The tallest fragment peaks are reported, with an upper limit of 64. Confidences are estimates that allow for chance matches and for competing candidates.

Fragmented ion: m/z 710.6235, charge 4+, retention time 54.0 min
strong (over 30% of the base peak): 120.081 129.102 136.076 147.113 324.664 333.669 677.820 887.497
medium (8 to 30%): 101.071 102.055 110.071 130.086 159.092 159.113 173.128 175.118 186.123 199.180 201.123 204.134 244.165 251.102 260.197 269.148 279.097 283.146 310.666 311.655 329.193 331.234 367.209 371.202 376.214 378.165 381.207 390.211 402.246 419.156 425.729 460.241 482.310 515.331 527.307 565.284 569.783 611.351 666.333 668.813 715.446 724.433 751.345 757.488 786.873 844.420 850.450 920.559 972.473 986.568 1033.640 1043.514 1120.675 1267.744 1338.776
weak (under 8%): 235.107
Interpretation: RVDGHTLASSNTDFAFSLYK(cam)QLALK
Probability correct: 70%
Could also be: anything else (30%)
Marked peaks:
Imm-Q 101.071
Imm-H 110.071
b2-NH3 2+ 120.081
y1-H2O 129.102
y1-NH3 130.086
Imm-Y 136.076
y1 147.113
int SL-CO 173.128
int SL 201.123
int FS 235.107
y2 260.197
b5 2+ 283.146
b6-H2O 2+ 324.664
y3 331.234
b6 2+ 333.669
b3 371.202
b7-H2O 2+ 381.207
b7 2+ 390.211
b8 2+ 425.729
b9-H2O 2+ 460.241
b5 565.284
b11 2+ 569.783
b6 666.333
b13-H2O 2+ 668.813
b13 2+ 677.820
y6 757.488
b15 2+ 786.873
b8 850.450
y7 920.559
y8 1033.640
y9 1120.675
y10 1267.744
y11 1338.776

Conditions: Cleavage enzyme: trypsin. Instrument = Q Exactive HF-X.